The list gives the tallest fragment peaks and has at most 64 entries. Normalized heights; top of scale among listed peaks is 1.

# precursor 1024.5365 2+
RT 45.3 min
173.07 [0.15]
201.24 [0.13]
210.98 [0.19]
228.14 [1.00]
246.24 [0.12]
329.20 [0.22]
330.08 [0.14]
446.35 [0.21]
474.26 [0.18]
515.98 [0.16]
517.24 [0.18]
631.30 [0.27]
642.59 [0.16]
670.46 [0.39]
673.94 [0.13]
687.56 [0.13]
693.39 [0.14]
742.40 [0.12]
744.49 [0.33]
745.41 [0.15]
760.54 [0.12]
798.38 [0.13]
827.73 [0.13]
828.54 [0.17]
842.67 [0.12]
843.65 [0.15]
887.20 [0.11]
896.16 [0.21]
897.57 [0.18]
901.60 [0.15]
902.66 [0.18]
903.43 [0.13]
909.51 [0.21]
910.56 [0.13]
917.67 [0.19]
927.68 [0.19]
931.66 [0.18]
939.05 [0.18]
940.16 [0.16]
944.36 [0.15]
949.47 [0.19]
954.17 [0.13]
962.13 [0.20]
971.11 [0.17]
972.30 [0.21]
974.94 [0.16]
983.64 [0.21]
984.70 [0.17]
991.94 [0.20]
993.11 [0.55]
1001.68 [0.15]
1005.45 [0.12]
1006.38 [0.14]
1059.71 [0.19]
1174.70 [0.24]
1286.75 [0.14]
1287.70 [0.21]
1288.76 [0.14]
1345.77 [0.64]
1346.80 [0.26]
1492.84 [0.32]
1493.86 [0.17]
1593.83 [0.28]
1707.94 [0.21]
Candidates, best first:
  VQINTFGNDSEVLNASIVK | 99%
Explained intensity: 42%
Organism: Ruminiclostridium cellulolyticum
Peptide ends: one end was not made by the enzyme
Stretches of unproven order: V1-Q2, S10-E11, S16-I17, V18-K19
Assigned peaks:
- b2, 228.14
- y2, 246.24
- y4, 446.35
- y5, 517.24
- y6, 631.30
- b7-H2O, 742.40
- y7, 744.49
- y7 M+1, 745.41
- b7, 760.54
- y8, 843.65
- y10, 1059.71
- y11, 1174.70
- b12-H2O, 1286.75
- b12-NH3, 1287.70
- y12, 1288.76
- y13, 1345.77
- y13 M+1, 1346.80
- y14, 1492.84
- y14 M+1, 1493.86
- y15, 1593.83
- y16, 1707.94

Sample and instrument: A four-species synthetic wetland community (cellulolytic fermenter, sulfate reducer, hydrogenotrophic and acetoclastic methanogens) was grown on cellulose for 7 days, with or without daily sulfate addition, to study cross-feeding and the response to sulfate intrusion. Sample conditions: organism: Ruminiclostridium cellulolyticum + Desulfovibrio vulgaris + Methanospirillum hungatei + Methanosaeta concilii; strain: H10 + Hildenborough + JF-1 + GP6; material: cells (quad-culture cell pellet); medium: modified VM medium with 10 g/L cellulose. Digestion: trypsin. Recorded with HCD fragmentation (instrument: LTQ Orbitrap Elite). Low-resolution MS/MS; allow 0.5 m/z on fragment masses.